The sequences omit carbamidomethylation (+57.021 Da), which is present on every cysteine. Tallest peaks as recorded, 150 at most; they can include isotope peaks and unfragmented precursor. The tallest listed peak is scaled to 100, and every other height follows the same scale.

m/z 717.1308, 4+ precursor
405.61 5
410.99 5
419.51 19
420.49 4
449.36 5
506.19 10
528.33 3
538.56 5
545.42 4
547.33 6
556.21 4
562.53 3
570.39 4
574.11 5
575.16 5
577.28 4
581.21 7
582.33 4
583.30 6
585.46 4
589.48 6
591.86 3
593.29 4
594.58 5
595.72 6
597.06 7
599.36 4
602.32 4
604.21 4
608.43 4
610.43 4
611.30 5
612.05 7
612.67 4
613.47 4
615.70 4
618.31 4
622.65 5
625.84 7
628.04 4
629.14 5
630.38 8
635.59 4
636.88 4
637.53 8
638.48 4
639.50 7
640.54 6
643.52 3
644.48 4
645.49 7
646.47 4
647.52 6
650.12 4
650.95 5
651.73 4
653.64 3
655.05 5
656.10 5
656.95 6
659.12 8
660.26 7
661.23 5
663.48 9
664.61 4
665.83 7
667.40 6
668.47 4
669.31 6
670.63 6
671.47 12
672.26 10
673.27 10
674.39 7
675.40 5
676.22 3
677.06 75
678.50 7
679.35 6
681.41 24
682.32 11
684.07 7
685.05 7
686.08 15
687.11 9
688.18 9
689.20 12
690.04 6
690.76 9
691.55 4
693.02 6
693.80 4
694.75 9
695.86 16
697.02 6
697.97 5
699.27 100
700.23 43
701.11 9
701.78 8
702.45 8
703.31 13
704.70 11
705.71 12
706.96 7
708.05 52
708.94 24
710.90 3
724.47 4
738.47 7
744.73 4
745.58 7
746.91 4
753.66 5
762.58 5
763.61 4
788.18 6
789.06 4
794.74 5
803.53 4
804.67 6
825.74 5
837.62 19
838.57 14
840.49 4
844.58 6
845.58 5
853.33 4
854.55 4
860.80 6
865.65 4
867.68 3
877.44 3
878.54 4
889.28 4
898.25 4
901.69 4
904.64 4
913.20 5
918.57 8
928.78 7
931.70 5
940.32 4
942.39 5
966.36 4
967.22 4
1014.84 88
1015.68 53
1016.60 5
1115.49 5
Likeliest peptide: KKPALVSIPEDVVQAEAGGMHTVCLSK at M+1 0.55
Neutral mass: 2864.494 Da (M+1 peak)
Fragment matches:
419.51 → b8²⁺
637.53 → b6
638.48 → b6+i
677.06 → y19³⁺
689.20 → b13²⁺
724.47 → b7
837.62 → b8
1014.84 → y19²⁺

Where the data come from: Organism of origin: Homo sapiens. Proteolysis was carried out with trypsin. The spectra come from Orbitrap Fusion Lumos, and fragmentation was by CID. Fragment tolerance: 0.5 m/z.